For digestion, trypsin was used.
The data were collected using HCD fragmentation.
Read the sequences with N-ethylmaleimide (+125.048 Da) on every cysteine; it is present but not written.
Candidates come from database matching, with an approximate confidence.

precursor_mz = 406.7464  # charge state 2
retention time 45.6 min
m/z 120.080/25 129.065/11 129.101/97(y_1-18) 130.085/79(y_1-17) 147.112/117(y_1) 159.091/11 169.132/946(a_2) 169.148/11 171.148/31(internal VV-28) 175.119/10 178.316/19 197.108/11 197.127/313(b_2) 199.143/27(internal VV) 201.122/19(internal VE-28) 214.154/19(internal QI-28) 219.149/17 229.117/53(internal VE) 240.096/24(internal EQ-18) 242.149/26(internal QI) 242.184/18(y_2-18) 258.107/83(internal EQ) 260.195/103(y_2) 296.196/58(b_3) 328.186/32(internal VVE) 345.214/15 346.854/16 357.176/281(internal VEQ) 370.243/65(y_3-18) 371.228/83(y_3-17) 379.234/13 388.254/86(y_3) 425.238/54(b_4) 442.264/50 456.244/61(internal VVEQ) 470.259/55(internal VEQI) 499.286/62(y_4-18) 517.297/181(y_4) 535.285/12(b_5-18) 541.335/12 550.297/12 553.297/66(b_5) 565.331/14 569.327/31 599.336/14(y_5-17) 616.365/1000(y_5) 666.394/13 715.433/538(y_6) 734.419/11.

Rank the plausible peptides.
PVVEQIK
Conf.: 99%
Competing matches: n/a